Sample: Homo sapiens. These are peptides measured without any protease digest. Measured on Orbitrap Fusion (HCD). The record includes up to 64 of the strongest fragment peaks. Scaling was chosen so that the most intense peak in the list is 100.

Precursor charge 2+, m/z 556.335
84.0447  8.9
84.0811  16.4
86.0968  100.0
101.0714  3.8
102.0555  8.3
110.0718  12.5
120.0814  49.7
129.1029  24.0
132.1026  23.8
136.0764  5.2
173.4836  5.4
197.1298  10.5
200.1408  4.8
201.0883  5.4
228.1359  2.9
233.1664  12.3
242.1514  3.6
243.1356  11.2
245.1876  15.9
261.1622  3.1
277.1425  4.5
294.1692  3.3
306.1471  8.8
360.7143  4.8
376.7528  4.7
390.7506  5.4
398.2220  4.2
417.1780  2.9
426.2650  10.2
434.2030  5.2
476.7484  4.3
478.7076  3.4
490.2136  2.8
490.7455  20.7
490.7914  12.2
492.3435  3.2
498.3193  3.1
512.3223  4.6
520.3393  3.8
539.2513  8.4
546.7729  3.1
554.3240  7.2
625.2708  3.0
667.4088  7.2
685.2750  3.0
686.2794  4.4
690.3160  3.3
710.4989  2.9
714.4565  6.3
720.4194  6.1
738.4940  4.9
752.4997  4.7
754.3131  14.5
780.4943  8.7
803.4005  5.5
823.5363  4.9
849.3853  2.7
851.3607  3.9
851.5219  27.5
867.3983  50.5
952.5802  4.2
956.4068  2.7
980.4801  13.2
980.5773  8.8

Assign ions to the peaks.
immonium E-H2O at 84.0447, immonium L/I at 86.0968, immonium E at 102.0555, immonium H at 110.0718, immonium F at 120.0814, y1 at 132.1026, internal-AE at 201.0883, a2 at 233.1664, y2-H2O at 243.1356, b2 at 261.1622, internal-HR at 294.1692, b6 2+ at 390.7506, b3 at 398.2220, b7 2+ at 426.2650, b8 2+ at 490.7914, internal-LHRL at 520.3393, b4 at 554.3240, b5 at 667.4088, y6 at 714.4565, a6 at 752.4997, b6 at 780.4943, a8 at 952.5802, b8 at 980.5773

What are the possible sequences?
FLHRLLAEI [secure]

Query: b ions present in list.
b2, b3, b4, b5, b6, b7 and b8.

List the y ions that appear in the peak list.
y1 and y6.

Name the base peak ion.
The ion observed at m/z 86.0968 is immonium L/I. It represents the immonium ion of leucine or isoleucine.

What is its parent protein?
Actin-related protein 10 (ACTR10, Q9NZ32), residues 315 to 323.